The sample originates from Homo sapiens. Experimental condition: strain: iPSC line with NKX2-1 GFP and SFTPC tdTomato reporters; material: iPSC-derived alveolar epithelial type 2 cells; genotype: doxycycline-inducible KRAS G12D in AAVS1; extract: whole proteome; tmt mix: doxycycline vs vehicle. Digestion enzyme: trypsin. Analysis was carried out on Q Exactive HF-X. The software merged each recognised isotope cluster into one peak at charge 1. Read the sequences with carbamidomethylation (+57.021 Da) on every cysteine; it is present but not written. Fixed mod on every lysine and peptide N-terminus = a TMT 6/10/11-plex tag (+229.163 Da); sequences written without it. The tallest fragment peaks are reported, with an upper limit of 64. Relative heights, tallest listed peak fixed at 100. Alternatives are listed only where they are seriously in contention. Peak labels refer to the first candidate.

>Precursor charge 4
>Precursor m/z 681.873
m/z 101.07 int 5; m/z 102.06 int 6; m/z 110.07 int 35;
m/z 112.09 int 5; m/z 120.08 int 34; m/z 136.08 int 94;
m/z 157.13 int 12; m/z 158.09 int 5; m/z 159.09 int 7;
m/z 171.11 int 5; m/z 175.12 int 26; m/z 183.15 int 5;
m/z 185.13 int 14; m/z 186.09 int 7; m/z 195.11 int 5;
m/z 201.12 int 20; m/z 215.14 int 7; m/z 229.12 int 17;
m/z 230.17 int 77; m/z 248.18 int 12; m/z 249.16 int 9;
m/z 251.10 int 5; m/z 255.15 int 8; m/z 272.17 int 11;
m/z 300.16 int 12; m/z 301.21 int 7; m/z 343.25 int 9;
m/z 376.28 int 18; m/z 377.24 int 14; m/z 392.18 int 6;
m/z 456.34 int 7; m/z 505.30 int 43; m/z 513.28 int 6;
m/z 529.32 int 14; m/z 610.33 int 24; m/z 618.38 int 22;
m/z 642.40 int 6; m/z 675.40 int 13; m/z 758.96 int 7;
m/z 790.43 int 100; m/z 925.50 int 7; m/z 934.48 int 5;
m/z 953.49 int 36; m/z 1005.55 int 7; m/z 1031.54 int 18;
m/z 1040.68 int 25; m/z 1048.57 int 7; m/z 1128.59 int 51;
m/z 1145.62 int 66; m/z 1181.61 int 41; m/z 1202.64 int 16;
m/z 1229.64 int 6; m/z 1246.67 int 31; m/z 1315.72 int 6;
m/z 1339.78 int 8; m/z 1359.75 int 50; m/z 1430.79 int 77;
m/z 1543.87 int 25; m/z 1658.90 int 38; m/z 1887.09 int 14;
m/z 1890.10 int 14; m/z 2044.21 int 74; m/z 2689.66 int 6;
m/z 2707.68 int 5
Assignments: 101.07 [imm(Q)] | 112.09 [imm(R-NH3)] | 120.08 [imm(F)] | 136.08 [imm(Y)] | 157.13 [IA-CO internal] | 158.09 [y1-NH3] | 171.11 [IG internal] | 175.12 [y1] | 185.13 [IA internal] | 195.11 [PP internal] | 201.12 [LD-CO internal] | 215.14 [IT internal] | 229.12 [LD internal] | 230.17 [intact tag] | 300.16 [DIA internal] | 377.24 [b1] | 392.18 [DYL internal] | 505.30 [b2] | 513.28 [y5] | 610.33 [y6] | 618.38 [b3] | 675.40 [b4] | 790.43 [b5] | 925.50 [a6] | 934.48 [y9-NH3] | 953.49 [b6] | 1031.54 [y10-NH3] | 1048.57 [y10] | 1128.59 [y11-NH3] | 1145.62 [y11] | 1181.61 [b8] | 1229.64 [y12-NH3] | 1246.67 [y12] | 1359.75 [y13] | 1430.79 [y14] | 1543.87 [y15] | 1658.90 [y16]
Candidate: FQIGDYLDIAITPPNRAPPPSGR [99%]
Chemical formula: C121[13C]4H195N32[15N]O35 | Monoisotopic mass: 2723.4598 Da | Share of listed intensity explained: 75% | Bond coverage: 16 of 22 | Protein match: Histone deacetylase complex subunit SAP18 (SAP18, O00422) | Organism: Homo sapiens | Measured neutral mass: 2723.463 Da | Residues the ladder does not order: P14-A17, P19-G22